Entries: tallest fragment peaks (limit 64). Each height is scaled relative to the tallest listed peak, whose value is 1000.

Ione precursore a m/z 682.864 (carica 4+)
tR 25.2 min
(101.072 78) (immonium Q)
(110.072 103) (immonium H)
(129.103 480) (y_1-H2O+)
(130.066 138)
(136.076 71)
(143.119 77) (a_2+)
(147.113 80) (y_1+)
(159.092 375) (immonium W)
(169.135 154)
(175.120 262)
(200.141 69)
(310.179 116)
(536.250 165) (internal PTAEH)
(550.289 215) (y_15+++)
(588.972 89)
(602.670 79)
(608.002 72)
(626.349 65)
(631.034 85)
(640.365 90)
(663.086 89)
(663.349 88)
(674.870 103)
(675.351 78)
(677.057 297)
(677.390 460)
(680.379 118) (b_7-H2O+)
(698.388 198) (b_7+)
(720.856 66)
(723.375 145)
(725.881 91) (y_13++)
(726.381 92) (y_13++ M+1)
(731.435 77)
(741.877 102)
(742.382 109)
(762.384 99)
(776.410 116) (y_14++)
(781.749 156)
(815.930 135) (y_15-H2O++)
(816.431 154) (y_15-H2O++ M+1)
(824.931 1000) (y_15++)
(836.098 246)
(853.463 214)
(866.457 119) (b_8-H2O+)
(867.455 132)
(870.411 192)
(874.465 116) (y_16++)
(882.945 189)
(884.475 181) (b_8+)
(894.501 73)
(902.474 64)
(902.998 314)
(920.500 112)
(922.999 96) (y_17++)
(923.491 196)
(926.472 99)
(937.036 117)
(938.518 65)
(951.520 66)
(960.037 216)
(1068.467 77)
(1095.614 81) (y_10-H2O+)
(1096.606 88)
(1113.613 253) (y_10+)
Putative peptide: LGTQGLQWPVPTAEHPGTKFLHEGK 90%
PTMs: none | Chemical formula: C125H190N34O35 | Calculated mass: 2727.4133 Da | Matched intensity: 43% | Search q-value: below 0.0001 | Source protein: Formate dehydrogenase (DEACI_0613, A0A8S0WMR2) | Residues: 375-399 | Protein's organism: Acididesulfobacillus acetoxydans | Neutral mass: 2727.427 Da | Order not fixed by the main ion series: L1-Q7, A13-H15, P16-G24

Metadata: The sample was taken from Acididesulfobacillus acetoxydans. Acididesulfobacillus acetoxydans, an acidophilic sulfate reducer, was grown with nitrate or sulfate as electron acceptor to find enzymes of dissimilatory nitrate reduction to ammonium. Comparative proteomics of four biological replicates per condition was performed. The sample: strain: DSM 29876; material: cells; medium: anoxic basal medium with glycerol and yeast extract; time: mid-exponential phase; treatment: sulfate as electron acceptor (20 mM sulfate). For digestion, trypsin was used. MS instrument: Orbitrap Exploris 480 | fragmentation: HCD.